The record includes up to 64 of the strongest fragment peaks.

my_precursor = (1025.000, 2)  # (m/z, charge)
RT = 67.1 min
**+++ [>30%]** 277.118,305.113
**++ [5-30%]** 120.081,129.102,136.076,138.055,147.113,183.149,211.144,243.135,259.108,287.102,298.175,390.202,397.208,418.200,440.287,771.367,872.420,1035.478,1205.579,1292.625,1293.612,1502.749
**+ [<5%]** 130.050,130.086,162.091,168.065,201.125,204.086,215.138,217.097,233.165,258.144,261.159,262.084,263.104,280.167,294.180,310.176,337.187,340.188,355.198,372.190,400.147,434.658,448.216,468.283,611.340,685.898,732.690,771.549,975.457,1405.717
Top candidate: [Acetyl]-DFLEPLSGLYTC[Carbamidomethyl]TLSYK
Est. probability: 0.99
Mods: acetylation on the N-terminus and carbamidomethylation on C12
Chemical formula: C94H141N19O30S
Calculated mass: 2047.9812 Da
Matched intensity: 84%
Backbone bonds with an ion: 13 of 16
Protein match: Zona pellucida-binding protein 2 (ZPBP2, Q6X784)
Position in protein: 98-114
Protein's organism: Homo sapiens
Precursor neutral mass: 2047.985 Da
Peak assignments:
- y_1, 147.113
- y_2, 310.176
- y_3, 397.208
- y_5, 611.340
- y_6, 771.367
- y_7, 872.420
- y_8, 1035.478
- y_10, 1205.579
- y_11, 1292.625
- y_12, 1405.717
- y_13, 1502.749
- b_2, 305.113
- b_3, 418.200
- y_1-H2O, 129.102
- y_1-NH3, 130.086
- b_2-H2O, 287.102
- a_1, 130.050
- a_2, 277.118
- a_3, 390.202
- int PL-CO, 183.149
- int LS, 201.125
- int PL, 211.144
- int TL, 215.138
- int FL-CO, 233.165
- int LE, 243.135
- int LSG, 258.144
- int FL, 261.159
- int TC[Carbamidomethyl], 262.084
- int PLS-H2O, 280.167
- int PLS, 298.175
- int LEP, 340.188
- int PLSG, 355.198
- int PLSGL, 468.283
- immonium F, 120.081
- immonium Y, 136.076

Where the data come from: The analysed material came from Homo sapiens. Experimental condition: material: ejaculated spermatozoa. The peptides result from digestion with trypsin. The experiment used HCD for fragmentation.